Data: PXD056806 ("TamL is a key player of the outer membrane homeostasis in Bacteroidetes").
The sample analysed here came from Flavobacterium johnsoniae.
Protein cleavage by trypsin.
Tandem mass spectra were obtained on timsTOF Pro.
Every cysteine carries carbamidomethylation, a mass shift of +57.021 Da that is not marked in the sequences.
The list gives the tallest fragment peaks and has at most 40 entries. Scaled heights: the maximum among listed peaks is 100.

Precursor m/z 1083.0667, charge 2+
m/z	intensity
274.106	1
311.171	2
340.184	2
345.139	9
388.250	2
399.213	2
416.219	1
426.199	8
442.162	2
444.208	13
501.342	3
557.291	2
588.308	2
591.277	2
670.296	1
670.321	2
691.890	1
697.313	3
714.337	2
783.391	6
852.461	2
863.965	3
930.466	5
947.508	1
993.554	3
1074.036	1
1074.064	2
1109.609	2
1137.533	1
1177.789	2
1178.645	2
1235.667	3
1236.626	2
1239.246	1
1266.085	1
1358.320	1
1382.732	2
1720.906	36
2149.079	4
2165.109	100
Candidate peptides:
1. TDGAVPEIFGANYN[+0.9840]TLLAGIK (prob. 0.80)
2. TDGAVPEIFGAN[+0.9840]YNTLLAGIK (prob. 0.10)
The doubt is over which residue is modified.
Ions assigned for the first candidate: 274.106 is b3; 345.139 is b4; 388.250 is y4; 426.199 is b5-H2O; 444.208 is b5; 501.342 is y5; 670.296 is b7; 783.391 is b8; 852.461 is y16-H2O²⁺; 930.466 is b9; 993.554 is y9; 1074.064 is p-H2O²⁺; 1178.645 is y11; 1235.667 is y12; 1382.732 is y13; 2165.109 is p